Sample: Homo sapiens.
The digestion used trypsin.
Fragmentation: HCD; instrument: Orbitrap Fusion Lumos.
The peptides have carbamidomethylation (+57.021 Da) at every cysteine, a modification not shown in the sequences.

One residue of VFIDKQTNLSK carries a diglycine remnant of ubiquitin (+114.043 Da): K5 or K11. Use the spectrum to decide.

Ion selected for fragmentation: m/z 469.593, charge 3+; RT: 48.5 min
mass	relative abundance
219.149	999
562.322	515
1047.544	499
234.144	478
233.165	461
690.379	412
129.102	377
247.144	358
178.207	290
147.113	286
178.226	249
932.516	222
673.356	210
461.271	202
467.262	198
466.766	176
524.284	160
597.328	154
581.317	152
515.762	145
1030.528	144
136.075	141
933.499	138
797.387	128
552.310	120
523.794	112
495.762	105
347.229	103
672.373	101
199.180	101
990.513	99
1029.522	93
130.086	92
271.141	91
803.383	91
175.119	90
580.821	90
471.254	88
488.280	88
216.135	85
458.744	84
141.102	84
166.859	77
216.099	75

ion(s): y2 at 234.144, y5 at 562.322 and y6 at 690.379 | fits: K5 | does not fit: K11. Site assignment: K5 (VFIDK[GG]QTNLSK).

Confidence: confident
Matched peaks: 129.102 [y1-H2O], 130.086 [y1-NH3], 147.113 [y1], 216.099 [internal-TN], 216.135 [y2-H2O], 219.149 [a2], 234.144 [y2], 247.144 [b2], 347.229 [y3], 461.271 [y4], 466.766 [y7++], 471.254 [internal-IDK[GG]], 515.762 [y8-NH3++], 524.284 [y8++], 562.322 [y5], 580.821 [y9++], 672.373 [y6-H2O], 673.356 [y6-NH3], 690.379 [y6], 932.516 [y7], 1029.522 [y8-H2O], 1030.528 [y8-NH3], 1047.544 [y8]